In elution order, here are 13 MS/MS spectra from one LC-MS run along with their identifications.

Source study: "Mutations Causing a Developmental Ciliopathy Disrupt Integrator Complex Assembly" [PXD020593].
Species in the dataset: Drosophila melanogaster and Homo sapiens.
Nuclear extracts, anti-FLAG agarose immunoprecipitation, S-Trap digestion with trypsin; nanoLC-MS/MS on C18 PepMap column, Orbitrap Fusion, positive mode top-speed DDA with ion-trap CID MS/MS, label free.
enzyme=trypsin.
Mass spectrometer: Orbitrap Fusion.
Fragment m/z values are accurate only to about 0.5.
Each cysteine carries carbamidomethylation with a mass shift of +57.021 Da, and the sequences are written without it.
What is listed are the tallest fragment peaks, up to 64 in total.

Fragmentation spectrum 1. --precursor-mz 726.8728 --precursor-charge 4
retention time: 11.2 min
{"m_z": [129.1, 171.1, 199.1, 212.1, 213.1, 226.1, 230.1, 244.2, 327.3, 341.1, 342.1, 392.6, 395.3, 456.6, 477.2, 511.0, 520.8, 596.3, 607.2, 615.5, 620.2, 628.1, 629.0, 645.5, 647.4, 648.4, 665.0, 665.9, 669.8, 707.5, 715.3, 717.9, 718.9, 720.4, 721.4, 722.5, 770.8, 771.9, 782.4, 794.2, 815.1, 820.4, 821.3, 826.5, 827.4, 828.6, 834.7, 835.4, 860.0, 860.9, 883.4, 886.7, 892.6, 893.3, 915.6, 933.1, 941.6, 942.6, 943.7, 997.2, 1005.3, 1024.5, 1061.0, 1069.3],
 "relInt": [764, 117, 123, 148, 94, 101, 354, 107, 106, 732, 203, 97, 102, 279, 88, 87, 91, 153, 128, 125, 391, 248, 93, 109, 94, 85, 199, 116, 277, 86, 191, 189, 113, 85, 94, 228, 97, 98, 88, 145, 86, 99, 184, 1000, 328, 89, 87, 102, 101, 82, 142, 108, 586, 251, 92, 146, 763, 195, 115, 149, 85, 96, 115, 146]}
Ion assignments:
244.2  y2 +PK
341.1  y3 +P
883.4  y9
511.0  y10++ +H
715.3  y14++
893.3  y17++ +VQQ
941.6  y18++ +P
826.5  y24+++
892.6  y26+++ +PT
230.1  b2 +TK
327.3  b3 +P
129.1  y1-H2O
226.1  y2-H2O
395.3  y4-NH3
212.1  b2-H2O
Candidate: TKPTPGGQQQPVQQHSNAHAAESIAPPK - 0.99
Bond coverage: 10 of 27
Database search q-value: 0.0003
Neutral mass: 2903.462 Da
Order not fixed by the main ion series: T1-K2, P5-Q10, V12-Q14, H15-A18, A20-A25, P27-K28

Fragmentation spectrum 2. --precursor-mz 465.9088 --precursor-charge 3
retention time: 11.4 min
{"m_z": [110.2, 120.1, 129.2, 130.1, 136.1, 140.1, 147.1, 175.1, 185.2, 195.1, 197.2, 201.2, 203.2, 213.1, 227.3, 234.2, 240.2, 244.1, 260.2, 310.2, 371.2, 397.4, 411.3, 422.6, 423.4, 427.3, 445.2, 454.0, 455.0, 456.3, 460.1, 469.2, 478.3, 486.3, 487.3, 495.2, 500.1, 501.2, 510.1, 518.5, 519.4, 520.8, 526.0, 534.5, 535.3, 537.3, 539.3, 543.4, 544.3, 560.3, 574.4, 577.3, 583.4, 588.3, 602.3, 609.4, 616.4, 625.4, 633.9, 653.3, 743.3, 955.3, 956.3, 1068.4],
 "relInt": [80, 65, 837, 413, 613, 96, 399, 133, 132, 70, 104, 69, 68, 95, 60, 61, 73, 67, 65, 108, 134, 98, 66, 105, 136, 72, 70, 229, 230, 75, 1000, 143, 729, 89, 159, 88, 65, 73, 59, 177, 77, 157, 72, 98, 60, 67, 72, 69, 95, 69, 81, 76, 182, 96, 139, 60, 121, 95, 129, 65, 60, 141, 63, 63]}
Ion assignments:
147.1  y1 +K
310.2  y2 +Y
423.4  y3 +I
397.4  y6++ +RVD
455.0  y7++ +D
583.4  y9++ +EK
633.9  y10++ +T
487.3  b8++
129.2  y1-H2O
574.4  y9-H2O++
213.1  b2-H2O
371.2  b6-H2O++
478.3  b8-H2O++
616.4  b10-H2O++
203.2  a2
460.1  precursor-H2O+++
136.1  imm(Y)
Candidate: ETEKDRVDIYK - 0.99
Bond coverage: 7 of 10
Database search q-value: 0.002
Organism: Drosophila melanogaster
Neutral mass: 1394.705 Da
Order not fixed by the main ion series: E3-K4, R6-D8

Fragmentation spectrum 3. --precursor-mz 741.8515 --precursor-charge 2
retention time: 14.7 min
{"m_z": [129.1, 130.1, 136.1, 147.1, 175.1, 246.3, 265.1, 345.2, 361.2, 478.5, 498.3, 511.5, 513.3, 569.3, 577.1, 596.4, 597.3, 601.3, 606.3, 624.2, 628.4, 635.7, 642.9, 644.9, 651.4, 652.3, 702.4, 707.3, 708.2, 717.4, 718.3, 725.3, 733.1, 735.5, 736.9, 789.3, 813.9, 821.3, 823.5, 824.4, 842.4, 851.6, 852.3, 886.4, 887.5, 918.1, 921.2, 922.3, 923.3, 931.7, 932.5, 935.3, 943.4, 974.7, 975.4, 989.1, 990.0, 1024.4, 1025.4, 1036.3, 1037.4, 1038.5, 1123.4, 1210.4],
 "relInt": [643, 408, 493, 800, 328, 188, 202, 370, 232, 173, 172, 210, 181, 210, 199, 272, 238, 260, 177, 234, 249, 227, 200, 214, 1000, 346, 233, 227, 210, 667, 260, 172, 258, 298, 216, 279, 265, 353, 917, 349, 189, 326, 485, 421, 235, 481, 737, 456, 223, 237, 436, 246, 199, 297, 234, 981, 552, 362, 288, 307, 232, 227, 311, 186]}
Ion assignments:
175.1  y1 +R
345.2  y3 +GI
606.3  y5 +NF
707.3  y6 +T
821.3  y7 +N
935.3  y8 +N
1036.3  y9 +T
1123.4  y10 +S
1210.4  y11 +S
1037.4  y9 M+1
Candidate: GTNSSTNNTNFGIR - 0.90
Bond coverage: 9 of 13
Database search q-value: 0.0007
Neutral mass: 1481.688 Da
Order not fixed by the main ion series: G1-N3, N10-F11, G12-I13

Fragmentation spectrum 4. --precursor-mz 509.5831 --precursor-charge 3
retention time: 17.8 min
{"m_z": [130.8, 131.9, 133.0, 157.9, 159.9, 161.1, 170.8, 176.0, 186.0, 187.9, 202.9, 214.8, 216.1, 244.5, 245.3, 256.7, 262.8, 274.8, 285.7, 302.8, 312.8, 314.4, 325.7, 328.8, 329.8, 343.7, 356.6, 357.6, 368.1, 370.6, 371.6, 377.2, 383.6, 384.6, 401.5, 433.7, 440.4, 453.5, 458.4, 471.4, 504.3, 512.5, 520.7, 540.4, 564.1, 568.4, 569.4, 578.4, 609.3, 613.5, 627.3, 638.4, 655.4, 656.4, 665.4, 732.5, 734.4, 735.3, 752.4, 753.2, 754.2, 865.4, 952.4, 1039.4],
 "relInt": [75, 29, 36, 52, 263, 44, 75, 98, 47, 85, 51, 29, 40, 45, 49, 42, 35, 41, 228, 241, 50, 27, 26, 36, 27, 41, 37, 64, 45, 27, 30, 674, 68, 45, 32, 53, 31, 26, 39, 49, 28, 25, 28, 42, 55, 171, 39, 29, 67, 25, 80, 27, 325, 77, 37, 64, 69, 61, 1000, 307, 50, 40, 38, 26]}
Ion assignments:
568.4  y5
655.4  y6 +S
752.4  y7 +P
377.2  y7++
613.5  y12++
569.4  y5 M+1
656.4  y6 M+1
753.2  y7 M+1
Candidate: WDVSSSLPSGQAHR - 0.99
Bond coverage: 4 of 13
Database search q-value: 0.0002
Organism: Drosophila melanogaster
Neutral mass: 1525.727 Da
Order not fixed by the main ion series: W1-D2, V3-L7, G10-R14

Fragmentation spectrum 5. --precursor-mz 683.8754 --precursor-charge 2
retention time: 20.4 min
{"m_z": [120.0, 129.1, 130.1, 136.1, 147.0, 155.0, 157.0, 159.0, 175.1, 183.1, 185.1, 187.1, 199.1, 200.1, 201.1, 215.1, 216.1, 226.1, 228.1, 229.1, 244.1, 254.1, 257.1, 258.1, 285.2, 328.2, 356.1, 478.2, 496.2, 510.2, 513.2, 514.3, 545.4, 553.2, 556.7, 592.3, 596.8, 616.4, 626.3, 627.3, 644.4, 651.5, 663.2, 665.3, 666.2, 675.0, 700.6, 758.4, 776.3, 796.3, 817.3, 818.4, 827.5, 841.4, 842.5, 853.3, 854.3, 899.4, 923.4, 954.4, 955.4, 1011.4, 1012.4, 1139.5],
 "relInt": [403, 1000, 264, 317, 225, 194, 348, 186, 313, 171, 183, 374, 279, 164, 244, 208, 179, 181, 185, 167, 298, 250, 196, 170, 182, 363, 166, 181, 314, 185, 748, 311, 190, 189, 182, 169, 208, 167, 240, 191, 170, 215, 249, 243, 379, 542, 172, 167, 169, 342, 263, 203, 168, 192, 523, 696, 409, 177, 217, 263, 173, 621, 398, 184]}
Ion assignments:
175.1  y1 +R
513.2  y5
626.3  y6 +L
796.3  y8 +LG
853.3  y9 +G
954.4  y10 +T
1011.4  y11 +G
1139.5  y13 +GA
157.0  b2 +GV
228.1  b3 +A
285.2  b4 +G
356.1  b5 +A
254.1  y2-H2O
665.3  y7-H2O
553.2  b8-H2O
129.1  a2
257.1  a4
328.2  a5
923.4  a12
666.2  b9-H2O or y7-NH3
675.0  precursor-H2O++
955.4  y10 M+1
1012.4  y11 M+1
Candidate: GVAGAGTGLGLPSGPR - 0.99
Bond coverage: 10 of 15
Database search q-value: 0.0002
Neutral mass: 1365.736 Da
Order not fixed by the main ion series: G1-V2, L9-G10, P12-P15

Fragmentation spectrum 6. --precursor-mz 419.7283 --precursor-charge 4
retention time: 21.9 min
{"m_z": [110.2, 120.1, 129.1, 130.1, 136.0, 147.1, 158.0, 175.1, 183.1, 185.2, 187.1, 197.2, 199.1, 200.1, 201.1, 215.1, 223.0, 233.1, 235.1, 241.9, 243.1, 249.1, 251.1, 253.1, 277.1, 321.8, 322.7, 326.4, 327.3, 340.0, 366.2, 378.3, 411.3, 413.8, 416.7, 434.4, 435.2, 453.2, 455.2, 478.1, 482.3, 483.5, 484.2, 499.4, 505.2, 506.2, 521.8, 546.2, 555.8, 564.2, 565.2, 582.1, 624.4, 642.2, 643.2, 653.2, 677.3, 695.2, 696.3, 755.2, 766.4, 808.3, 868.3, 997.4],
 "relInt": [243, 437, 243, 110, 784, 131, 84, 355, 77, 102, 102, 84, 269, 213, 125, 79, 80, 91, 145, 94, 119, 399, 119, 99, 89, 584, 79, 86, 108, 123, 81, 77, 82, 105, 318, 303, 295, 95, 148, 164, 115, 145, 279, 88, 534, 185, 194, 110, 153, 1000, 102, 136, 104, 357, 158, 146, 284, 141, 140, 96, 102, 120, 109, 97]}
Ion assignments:
175.1  y1 +R
434.4  y3 +QM
505.2  y4 +A
253.1  y4++
642.2  y5 +H
321.8  y5++
755.2  y6 +L
378.3  y6++
868.3  y7 +L
997.4  y8 +E
499.4  y8++
555.8  y9++ +L
624.4  y10++ +H
416.7  y10+++
455.2  y11+++ +D
484.2  y12+++ +S
521.8  y13+++ +L
215.1  b4++
808.3  b7 +HLE
199.1  a2
110.2  imm(H)
506.2  y4 M+1
643.2  y5 M+1
Candidate: LLSDHLELLHAQMR - 0.99
Bond coverage: 12 of 13
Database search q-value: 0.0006
Organism: Drosophila melanogaster
Neutral mass: 1674.884 Da
Order not fixed by the main ion series: Q12-M13

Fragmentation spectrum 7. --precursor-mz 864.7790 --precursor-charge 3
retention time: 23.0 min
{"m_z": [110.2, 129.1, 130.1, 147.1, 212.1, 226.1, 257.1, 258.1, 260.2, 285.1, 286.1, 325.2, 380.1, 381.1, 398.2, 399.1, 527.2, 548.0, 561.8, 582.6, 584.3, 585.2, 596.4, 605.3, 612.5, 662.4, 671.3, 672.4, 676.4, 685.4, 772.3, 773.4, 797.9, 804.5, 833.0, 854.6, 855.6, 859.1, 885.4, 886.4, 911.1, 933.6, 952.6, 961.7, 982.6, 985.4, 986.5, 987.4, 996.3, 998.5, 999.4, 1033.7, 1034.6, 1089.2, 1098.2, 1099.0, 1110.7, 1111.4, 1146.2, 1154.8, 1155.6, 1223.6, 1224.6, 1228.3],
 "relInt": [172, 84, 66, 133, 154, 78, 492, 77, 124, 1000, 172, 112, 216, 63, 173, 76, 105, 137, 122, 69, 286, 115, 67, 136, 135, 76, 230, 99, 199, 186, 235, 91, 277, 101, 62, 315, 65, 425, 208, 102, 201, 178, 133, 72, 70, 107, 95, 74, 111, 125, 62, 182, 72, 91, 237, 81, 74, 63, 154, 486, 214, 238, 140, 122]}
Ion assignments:
147.1  y1 +K
260.2  y2 +I
584.3  y5 +PNL
671.3  y6 +S
772.3  y7 +T
885.4  y8 +L
998.5  y9 +L
612.5  y11++ +PQ
804.5  y14++ +HSC
833.0  y15++ +G
933.6  y17++ +SN
1033.7  y19++ +TV
1098.2  y20++ +E
1154.8  y21++ +I
1228.3  y22++ +F
285.1  b2 +HF
398.2  b3 +I
527.2  b4 +E
985.4  b9
561.8  b10++ +H
605.3  b11++ +S
685.4  b12++ +C
797.9  b14++ +PQ
854.6  b15++ +L
911.1  b16++ +L
961.7  b17++ +T
1110.7  b20++ +SPN
129.1  y1-H2O
1089.2  y20-H2O++
380.1  b3-H2O
596.4  b11-H2O++
676.4  b12-H2O++
952.6  b17-H2O++
257.1  a2
1223.6  y11 or b22++
859.1  precursor-H2O+++
381.1  b3-H2O M+1
585.2  y5 M+1
672.4  y6 M+1
773.4  y7 M+1
886.4  y8 M+1
999.4  y9 M+1
Candidate: HFIETVSNGHSCPQLLTSPNLIK - 0.99
Bond coverage: 18 of 22
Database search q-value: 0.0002
Organism: Drosophila melanogaster
Neutral mass: 2591.315 Da
Order not fixed by the main ion series: T5-V6, S7-N8, P13-Q14, P19-N20

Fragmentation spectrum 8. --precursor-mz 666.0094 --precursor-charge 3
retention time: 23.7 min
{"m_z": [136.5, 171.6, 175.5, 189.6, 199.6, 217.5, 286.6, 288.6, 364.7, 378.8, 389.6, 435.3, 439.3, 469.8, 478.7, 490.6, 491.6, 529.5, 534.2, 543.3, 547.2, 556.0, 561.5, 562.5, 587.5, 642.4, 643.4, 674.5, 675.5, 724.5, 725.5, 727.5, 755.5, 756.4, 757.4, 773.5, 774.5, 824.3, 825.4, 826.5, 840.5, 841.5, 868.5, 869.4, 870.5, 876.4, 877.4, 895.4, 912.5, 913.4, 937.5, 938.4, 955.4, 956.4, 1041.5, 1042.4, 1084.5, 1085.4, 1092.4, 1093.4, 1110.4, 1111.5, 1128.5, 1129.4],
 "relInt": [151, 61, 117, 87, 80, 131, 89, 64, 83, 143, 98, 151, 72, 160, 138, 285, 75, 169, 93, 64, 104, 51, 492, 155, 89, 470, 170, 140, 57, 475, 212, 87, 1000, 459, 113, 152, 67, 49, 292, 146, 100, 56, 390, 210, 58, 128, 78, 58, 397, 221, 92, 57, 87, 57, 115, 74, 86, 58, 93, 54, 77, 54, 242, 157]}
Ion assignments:
490.6  y4
561.5  y5 +A
724.5  y6 +Y
825.4  y7 +T
912.5  y8 +S
1041.5  y9 +E
1128.5  y10 +S
529.5  b4
642.4  b5 +L
755.5  b6 +L
868.5  b7 +I
955.4  b8 +S
478.7  b8++
1084.5  b9 +E
556.0  y10-H2O++
727.5  a6
491.6  y4 M+1
562.5  y5 M+1
643.4  b5 M+1
725.5  y6 M+1
756.4  b6 M+1
826.5  y7 M+1
869.4  b7 M+1
913.4  y8 M+1
956.4  b8 M+1
1042.4  y9 M+1
1085.4  b9 M+1
1129.4  y10 M+1
Candidate: CRPDLLISESTYATTIR - 0.99
Bond coverage: 10 of 16
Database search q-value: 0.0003
Organism: Drosophila melanogaster
Neutral mass: 1995.006 Da
Order not fixed by the main ion series: C1-D4, T14-R17

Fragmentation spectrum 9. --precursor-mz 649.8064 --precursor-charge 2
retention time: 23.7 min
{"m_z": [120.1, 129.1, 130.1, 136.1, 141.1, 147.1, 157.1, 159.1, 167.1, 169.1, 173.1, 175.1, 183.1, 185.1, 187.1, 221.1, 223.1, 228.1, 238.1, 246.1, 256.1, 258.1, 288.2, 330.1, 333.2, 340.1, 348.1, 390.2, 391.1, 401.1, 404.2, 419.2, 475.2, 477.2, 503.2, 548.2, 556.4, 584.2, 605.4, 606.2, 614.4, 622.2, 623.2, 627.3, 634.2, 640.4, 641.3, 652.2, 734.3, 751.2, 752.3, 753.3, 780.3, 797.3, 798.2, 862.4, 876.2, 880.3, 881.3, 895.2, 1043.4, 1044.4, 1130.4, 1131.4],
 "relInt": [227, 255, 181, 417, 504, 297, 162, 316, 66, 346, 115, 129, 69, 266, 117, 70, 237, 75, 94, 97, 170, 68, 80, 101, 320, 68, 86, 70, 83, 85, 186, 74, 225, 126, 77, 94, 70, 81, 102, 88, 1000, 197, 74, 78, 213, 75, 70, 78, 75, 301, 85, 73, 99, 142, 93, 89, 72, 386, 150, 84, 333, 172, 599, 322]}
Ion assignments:
147.1  y1 +K
333.2  y2 +W
404.2  y3 +A
475.2  y4 +A
622.2  y5 +F
751.2  y6 +E
880.3  y7 +E
1043.4  y8 +Y
1130.4  y9 +S
614.4  y10++ +P
169.1  b2 +AP
256.1  b3 +S
419.2  b4 +Y
548.2  b5 +E
895.2  b8 +EFA
129.1  y1-H2O
734.3  y6-NH3
862.4  y7-H2O
238.1  b3-H2O
401.1  b4-H2O
141.1  a2
228.1  a3
391.1  a4
605.4  y10-H2O++ or y5-NH3
120.1  imm(F)
136.1  imm(Y)
159.1  imm(W)
623.2  y5 M+1
752.3  y6 M+1
881.3  y7 M+1
1044.4  y8 M+1
1131.4  y9 M+1
Candidate: APSYEEFAAWK - 0.99
Bond coverage: 10 of 10
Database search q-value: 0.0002
Organism: Drosophila melanogaster
Neutral mass: 1297.598 Da
Order not fixed by the main ion series: none

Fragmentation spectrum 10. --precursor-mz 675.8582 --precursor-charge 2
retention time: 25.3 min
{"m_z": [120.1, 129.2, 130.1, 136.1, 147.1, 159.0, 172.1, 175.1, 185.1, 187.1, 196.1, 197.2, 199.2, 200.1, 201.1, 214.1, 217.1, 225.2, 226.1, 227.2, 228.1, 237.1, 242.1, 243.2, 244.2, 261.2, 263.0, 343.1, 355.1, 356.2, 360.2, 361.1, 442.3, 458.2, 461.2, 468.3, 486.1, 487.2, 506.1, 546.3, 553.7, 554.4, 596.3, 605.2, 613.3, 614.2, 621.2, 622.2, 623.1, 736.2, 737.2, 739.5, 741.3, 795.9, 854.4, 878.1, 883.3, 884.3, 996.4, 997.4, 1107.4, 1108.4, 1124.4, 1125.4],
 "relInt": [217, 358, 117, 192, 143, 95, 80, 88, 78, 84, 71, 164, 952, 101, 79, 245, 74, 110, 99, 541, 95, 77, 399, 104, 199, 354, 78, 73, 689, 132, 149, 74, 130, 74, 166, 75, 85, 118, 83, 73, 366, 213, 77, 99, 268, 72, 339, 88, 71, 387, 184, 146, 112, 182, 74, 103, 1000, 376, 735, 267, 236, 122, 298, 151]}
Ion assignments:
147.1  y1 +K
261.2  y2 +N
360.2  y3 +V
461.2  y4 +T
621.2  y5 +C
736.2  y6 +D
883.3  y7 +F
442.3  y7++
996.4  y8 +I
1124.4  y9 +Q
227.2  b2 +IL
355.1  b3 +Q
468.3  b4 +I
343.1  y3-NH3
1107.4  y9-NH3
553.7  y9-H2O++
199.2  a2
120.1  imm(F)
356.2  b3 M+1
622.2  y5 M+1
737.2  y6 M+1
884.3  y7 M+1
997.4  y8 M+1
1108.4  y9-NH3 M+1
1125.4  y9 M+1
Candidate: ILQIFDCTVNK - 0.99
Bond coverage: 9 of 10
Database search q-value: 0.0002
Organism: Drosophila melanogaster
Neutral mass: 1349.702 Da
Order not fixed by the main ion series: none

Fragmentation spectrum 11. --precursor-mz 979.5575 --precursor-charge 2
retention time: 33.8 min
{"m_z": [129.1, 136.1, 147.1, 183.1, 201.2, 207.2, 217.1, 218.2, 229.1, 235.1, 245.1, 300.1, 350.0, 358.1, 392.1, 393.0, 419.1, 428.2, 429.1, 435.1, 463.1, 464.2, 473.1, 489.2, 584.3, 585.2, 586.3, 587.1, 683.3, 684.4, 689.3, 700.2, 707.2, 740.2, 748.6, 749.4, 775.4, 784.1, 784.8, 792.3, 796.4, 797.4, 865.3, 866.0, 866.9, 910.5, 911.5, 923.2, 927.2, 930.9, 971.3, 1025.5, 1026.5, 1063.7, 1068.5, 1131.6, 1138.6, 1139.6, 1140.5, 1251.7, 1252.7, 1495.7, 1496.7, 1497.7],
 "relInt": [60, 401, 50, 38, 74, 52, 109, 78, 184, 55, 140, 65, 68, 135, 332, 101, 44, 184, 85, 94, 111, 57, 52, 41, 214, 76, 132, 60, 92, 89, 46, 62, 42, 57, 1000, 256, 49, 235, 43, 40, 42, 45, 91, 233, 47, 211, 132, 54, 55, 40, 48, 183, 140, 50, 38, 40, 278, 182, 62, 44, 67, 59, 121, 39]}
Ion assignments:
147.1  y1 +K
428.2  y4 +PLA
584.3  y5 +R
683.3  y6 +V
796.4  y7 +I
910.5  y8 +N
1025.5  y9 +D
1138.6  y10 +L
1251.7  y11 +L
1495.7  y13 +PF
748.6  y13++
784.1  y14++ +A
866.0  y15++ +Y
229.1  b2 +LD
392.1  b3 +Y
463.1  b4 +A
707.2  b6 +PF
129.1  y1-H2O
689.3  b6-H2O
435.1  a4
792.3  a7
136.1  imm(Y)
393.0  b3 M+1
585.2  y5 M+1
911.5  y8 M+1
1026.5  y9 M+1
1139.6  y10 M+1
Candidate: LDYAPFLLDNIVRPLAK - 0.99
Bond coverage: 12 of 16
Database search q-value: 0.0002
Organism: Drosophila melanogaster
Neutral mass: 1957.100 Da
Order not fixed by the main ion series: L1-D2, P5-F6, P14-A16

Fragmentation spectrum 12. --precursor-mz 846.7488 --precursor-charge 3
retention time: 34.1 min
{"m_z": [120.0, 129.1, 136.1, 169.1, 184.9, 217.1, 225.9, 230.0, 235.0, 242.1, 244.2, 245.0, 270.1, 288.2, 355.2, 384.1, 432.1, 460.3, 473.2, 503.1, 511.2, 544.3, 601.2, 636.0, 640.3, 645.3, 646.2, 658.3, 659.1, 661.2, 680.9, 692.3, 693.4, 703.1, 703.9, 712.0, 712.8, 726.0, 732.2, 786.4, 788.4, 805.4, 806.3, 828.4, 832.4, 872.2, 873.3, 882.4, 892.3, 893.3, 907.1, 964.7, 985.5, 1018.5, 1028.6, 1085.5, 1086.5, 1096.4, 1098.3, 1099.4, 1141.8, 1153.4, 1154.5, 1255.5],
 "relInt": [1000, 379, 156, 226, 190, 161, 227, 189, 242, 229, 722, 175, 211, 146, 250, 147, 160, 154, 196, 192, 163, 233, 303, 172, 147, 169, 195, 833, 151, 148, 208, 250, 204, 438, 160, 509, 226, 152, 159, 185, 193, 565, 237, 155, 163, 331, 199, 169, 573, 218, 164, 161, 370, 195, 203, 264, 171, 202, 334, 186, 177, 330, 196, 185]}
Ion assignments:
244.2  y2 +PK
473.2  y4 +TQ
544.3  y5 +A
601.2  y6 +G
658.3  y7 +G
805.4  y8 +F
892.3  y9 +S
1096.4  y11 +GF
1153.4  y12 +G
712.0  y15++ +PAT
235.0  b2 +FS
129.1  y1-H2O
355.2  y3-NH3
640.3  y7-H2O
217.1  b2-H2O
985.5  b10-H2O
120.0  imm(F)
659.1  y7 M+1
806.3  y8 M+1
893.3  y9 M+1
1154.5  y12 M+1
Candidate: FSFGFASSATLPATGGFSFGGATQPK - 0.90
Bond coverage: 11 of 25
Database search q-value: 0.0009
Organism: Drosophila melanogaster
Neutral mass: 2537.225 Da
Order not fixed by the main ion series: F1-S2, F3-L11, P12-T14, G16-F17, T23-Q24, P25-K26

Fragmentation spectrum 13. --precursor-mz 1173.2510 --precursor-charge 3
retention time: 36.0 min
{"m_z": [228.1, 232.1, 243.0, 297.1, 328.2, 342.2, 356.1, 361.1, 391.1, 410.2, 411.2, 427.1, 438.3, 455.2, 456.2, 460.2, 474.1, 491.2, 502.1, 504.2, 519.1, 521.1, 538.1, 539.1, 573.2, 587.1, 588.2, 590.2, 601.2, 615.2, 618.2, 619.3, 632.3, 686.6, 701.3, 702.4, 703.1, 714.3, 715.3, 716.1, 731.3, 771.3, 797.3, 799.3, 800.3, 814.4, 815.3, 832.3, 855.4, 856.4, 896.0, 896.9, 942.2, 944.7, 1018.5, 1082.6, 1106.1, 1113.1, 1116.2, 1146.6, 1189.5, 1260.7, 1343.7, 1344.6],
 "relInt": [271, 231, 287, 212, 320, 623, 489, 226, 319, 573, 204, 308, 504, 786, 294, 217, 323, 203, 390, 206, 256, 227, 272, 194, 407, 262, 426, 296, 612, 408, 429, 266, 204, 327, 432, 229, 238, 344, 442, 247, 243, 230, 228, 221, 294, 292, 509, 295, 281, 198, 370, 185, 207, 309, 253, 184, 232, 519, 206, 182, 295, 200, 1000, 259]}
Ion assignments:
232.1  y2 +GR
361.1  y3 +E
460.2  y4 +V
588.2  y5 +Q
701.3  y6 +I
800.3  y7 +V
474.1  y8++ +F
1018.5  y9 +A
1260.7  y11 +IE
944.7  y16++
1189.5  y21++
1343.7  y24++ +PPN
228.1  b3 +VGA
342.2  b4 +N
455.2  b5 +L
618.2  b6 +Y
731.3  b7 +L
832.3  b8 +T
601.2  b6-NH3
714.3  b7-NH3
814.4  b8-H2O
855.4  b17-H2O++
590.2  a6
896.0  y15++ or y24+++
456.2  b5 M+1
702.4  y6 M+1
Candidate: VGANLYLTPPNSQGFAPHYDDIEAFVIQVEGR - 0.99
Bond coverage: 17 of 31
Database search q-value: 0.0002
Organism: Drosophila melanogaster
Neutral mass: 3516.731 Da
Order not fixed by the main ion series: V1-A3, P9-N11, S12-A16, P17-D21, I22-E23, G31-R32